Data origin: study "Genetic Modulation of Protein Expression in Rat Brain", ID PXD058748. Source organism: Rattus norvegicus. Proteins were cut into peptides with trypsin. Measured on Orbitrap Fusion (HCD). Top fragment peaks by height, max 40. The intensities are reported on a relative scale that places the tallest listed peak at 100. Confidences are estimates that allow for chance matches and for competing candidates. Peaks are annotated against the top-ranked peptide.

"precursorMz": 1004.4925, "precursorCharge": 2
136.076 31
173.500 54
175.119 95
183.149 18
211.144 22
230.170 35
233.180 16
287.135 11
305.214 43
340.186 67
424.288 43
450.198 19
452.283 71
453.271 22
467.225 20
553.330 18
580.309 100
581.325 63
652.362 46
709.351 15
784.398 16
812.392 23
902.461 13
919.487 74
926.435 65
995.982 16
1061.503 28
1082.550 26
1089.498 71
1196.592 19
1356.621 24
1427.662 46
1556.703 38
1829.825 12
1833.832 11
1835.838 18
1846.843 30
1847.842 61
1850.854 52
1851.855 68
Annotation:
175.119  y1
467.225  y3
580.309  y4
709.351  y5
919.487  y7
1082.550  y8
1196.592  y9
1356.621  y10
1427.662  y11
1556.703  y12
452.283  b1
581.325  b2
652.362  b3
812.392  b4
926.435  b5
1089.498  b6
287.135  y2-17
450.198  y3-17
902.461  y7-17
424.288  a1
553.330  a2
784.398  a4
1061.503  a6
995.982  precursor-17(2+)
183.149  internal PL-28
211.144  internal PL
340.186  internal PLE
453.271  internal PLEL
136.076  immonium Y
305.214  whole tag
Proposed peptide: (+304.21)-FEAC(+57.02)NYPLELYER
How sure: 99%
Formula: C85[13C]7H135N19[15N]2O27S | Mass error: -1.4 ppm | Cleavages seen: 10 of 12 | Measured neutral mass: 2006.970 Da | Residues whose order the peaks leave open: P7-L8, Y11-E12